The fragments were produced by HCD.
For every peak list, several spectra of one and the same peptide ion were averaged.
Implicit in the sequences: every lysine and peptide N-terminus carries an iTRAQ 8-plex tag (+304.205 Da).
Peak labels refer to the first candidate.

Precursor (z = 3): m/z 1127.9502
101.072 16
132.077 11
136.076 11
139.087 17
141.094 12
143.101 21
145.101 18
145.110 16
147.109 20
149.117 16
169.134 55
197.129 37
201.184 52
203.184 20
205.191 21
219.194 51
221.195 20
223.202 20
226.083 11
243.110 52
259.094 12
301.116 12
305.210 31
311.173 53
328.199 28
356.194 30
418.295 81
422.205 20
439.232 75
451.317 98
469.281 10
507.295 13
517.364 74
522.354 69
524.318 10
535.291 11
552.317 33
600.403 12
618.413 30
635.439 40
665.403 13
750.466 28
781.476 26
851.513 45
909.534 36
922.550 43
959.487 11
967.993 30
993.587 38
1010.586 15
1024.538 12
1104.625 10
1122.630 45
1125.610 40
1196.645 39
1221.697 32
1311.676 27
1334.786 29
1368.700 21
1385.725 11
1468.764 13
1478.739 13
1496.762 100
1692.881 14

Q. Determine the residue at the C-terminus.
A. K (lysine).

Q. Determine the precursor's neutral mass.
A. A neutral mass of 3380.829 Da follows from (m/z − 1.00728) × 3.

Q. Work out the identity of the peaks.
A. 101.072 is imm(Q), 136.076 is imm(Y), 169.134 is int(PV-CO), 197.129 is int(PV), 243.110 is int(NQ), 301.116 is int(N(deam)GQ), 305.210 is tag ion, 311.173 is int(PVN), 356.194 is int(NQI), 418.295 is b_1, 439.232 is int(QPVN), 451.317 is y_1, 469.281 is int(NQIL), 517.364 is b_2, 522.354 is y_2, 552.317 is int(PVNQI), 600.403 is b_3-H2O, 618.413 is b_3, 635.439 is y_3, 665.403 is int(PVNQIL), 750.466 is y_4, 781.476 is b_4, 851.513 is y_5, 909.534 is b_5, 922.550 is y_6, 993.587 is y_7, 1010.586 is b_6, 1104.625 is y_8-H2O, 1122.630 is y_8, 1125.610 is b_7, 1196.645 is b_8, 1221.697 is y_9, 1311.676 is b_9, 1334.786 is y_10, 1368.700 is b_10, 1468.764 is a_11, 1478.739 is b_11-H2O, 1496.762 is b_11, 1692.881 is b_13

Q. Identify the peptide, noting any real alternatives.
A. LVTYQTDAN(deam)GQPVNQILVEAATDIAK (confidence 99%)